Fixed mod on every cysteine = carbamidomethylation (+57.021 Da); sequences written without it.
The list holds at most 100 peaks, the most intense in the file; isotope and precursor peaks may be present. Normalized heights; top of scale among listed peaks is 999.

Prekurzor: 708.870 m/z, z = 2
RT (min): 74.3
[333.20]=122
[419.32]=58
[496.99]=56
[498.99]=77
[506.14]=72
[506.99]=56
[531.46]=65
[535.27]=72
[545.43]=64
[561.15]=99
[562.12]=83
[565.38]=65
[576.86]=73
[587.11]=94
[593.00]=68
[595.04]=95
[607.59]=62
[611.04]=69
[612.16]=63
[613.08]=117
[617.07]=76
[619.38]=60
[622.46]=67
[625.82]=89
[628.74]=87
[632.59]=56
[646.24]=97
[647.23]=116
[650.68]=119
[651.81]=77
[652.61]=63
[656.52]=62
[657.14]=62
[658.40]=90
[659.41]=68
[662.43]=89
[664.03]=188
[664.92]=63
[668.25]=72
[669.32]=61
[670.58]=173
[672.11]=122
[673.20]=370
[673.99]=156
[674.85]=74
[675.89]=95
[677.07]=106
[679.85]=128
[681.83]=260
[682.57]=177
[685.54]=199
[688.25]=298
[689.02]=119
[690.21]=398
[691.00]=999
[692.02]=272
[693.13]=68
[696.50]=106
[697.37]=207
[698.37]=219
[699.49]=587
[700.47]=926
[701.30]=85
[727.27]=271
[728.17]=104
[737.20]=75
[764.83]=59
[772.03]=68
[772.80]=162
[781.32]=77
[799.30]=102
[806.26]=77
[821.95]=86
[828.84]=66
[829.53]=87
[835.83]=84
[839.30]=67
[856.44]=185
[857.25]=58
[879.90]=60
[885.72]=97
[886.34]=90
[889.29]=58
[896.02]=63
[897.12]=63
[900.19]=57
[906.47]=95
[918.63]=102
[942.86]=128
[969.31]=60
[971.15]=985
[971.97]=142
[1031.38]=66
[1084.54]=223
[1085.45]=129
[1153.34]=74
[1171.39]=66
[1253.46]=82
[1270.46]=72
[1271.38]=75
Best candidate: NRDLLDEIDSVK
Confidence: 0.99
Mods: none | Chemical formula: C59H101N17O23 | Monoisotopic mass: 1415.7256 Da | Matched intensity: 16% | Protein: Uncharacterized protein (A0A220K8M7) | Location: 64-75 | Observed mass: 1415.725 Da | Order not fixed by the main ion series: N1-D6, I8-D9, S10-K12
Peak labels: 699.49 precursor-H2O²⁺, 690.21 y6, 727.27 b6, 1084.54 b9, 856.44 b7, 1085.45 b9 iso1, 333.20 y3, 728.17 b6 iso1, 839.30 b7-NH3, 857.25 b7 iso1

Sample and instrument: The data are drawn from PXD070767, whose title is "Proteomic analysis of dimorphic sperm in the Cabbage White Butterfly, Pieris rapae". The sample was sourced from Pieris rapae rapae. Experimental condition: health: wild-caught adult male. Proteins were proteolysed with trypsin. Acquired on Orbitrap Fusion Lumos with CID. Fragment tolerance: 0.5 m/z.